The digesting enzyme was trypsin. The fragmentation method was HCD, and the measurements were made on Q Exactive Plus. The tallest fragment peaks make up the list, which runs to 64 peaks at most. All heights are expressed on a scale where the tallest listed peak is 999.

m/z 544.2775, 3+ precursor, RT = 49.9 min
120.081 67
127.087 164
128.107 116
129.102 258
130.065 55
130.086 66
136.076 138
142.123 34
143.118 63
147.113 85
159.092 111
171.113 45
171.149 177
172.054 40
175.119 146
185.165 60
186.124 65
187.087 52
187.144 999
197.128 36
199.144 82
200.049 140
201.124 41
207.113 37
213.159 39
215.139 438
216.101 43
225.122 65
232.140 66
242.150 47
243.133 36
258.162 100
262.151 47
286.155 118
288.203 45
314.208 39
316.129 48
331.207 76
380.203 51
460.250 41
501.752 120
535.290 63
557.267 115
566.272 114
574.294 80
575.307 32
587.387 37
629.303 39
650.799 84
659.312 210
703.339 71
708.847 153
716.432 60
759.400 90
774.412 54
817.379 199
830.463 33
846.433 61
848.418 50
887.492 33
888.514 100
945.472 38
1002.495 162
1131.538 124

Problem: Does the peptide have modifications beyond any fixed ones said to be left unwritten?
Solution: The answer is no.

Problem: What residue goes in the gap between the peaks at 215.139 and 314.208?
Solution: Observed difference: 99.069. Matching residue: valine (V). Residue mass: 99.068.

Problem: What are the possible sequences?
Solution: TIVWEGKNENEVGR [99%]

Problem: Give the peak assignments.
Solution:
  187.144 a2+
  215.139 b2+
  659.312 y11++
  817.379 y7+
  1002.495 y9+
  708.847 y12++
  175.119 y1+
  1131.538 y10+
  501.752 y9++
  286.155 internal VW
  557.267 y5-NH3+
  566.272 y10++
  159.092 W immonium
  258.162 internal VW-CO
  574.294 y5+
  331.207 y3+
  703.339 y6+
  232.140 y2+
  186.124 internal GK
  185.165 internal IV-CO
  316.129 internal WE
  460.250 y4+
  314.208 b3+
  213.159 internal IV
  945.472 y8+
  197.128 b2-H2O+

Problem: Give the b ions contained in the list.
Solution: b2 and b3.

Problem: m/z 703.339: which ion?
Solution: m/z 703.339, ion y6+, the last 6 residues (ENEVGR), charge 1+.